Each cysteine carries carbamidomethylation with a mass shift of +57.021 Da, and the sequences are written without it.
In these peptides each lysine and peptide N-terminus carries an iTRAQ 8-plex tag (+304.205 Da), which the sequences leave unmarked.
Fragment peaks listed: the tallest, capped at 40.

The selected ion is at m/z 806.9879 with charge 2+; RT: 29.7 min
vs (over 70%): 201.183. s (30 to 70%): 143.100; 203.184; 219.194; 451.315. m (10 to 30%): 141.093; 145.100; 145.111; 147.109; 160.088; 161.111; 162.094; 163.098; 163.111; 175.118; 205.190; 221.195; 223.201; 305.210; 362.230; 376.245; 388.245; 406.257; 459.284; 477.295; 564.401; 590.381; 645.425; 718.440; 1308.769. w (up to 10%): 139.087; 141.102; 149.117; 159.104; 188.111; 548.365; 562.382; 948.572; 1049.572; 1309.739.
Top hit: TAIQTTEIK
Confidence in the match: 99%
Molecular formula: C57[13C]14H125N17[15N]2O22; Theoretical neutral mass: 1611.9657 Da; Mass error: -2.8 ppm; Bond coverage: 6 of 8; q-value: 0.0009; Species: Homo sapiens; Precursor neutral mass: 1611.961 Da
Fragment annotation:
- intact tag, 305.210
- b1, 406.257
- y1, 451.315
- b2-H2O, 459.284
- b2, 477.295
- a3, 562.382
- y2, 564.401
- b3, 590.381
- b4, 718.440
- b7, 1049.572

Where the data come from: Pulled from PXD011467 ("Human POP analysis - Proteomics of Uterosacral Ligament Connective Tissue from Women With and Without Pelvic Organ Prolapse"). Organism of origin: Homo sapiens. Sample conditions: material: uterosacral ligament connective tissue. The protease here was trypsin. The mass spectrometer used for acquisition was Q Exactive.